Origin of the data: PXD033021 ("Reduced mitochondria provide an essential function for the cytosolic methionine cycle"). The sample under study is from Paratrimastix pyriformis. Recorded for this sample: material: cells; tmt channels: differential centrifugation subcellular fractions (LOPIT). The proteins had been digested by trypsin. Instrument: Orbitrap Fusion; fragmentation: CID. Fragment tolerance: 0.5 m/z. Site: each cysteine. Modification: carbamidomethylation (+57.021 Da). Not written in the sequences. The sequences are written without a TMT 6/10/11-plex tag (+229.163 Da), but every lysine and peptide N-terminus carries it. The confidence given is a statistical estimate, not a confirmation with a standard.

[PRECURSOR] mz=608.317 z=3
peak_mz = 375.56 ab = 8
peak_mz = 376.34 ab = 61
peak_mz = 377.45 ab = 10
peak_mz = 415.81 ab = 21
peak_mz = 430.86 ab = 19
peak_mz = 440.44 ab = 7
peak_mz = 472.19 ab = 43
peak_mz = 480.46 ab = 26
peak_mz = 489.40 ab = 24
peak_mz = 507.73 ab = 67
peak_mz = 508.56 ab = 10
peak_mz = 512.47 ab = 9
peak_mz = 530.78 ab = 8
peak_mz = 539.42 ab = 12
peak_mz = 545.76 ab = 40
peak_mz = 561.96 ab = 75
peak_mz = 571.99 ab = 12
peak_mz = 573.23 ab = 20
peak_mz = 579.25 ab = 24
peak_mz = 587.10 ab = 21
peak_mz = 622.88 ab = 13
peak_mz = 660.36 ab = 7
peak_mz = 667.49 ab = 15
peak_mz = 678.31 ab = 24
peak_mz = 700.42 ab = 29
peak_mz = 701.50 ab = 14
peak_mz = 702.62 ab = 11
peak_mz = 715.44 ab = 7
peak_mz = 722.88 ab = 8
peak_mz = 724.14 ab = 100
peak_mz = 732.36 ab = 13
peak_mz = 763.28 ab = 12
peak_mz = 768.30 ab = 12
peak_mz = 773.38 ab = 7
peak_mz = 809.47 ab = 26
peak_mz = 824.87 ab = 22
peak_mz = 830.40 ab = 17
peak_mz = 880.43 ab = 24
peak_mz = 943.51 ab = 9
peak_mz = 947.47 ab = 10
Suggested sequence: QAACIGLAMVCMLR
Posterior probability: 0.99
Modified residues: only the fixed ones
Formula: C73[13C]4H136N21[15N]O20S4
Monoisotopic mass: 1821.9289 Da
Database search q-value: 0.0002
Protein match: 26S proteasome non-ATPase regulatory subunit 1 B (PAPYR_5633, A0ABQ8UL47)
Neutral mass: 1821.929 Da
Stretches of unproven order: Q1-I5, C11-M12
Fragment matches: 579.25 = y4; 678.31 = y5; 809.47 = y6; 880.43 = y7; 773.38 = b5; 830.40 = b6; 943.51 = b7; 507.73 = b8 2+; 622.88 = b10 2+; 768.30 = b12 2+; 824.87 = b13 2+; 472.19 = b7 2+ or a3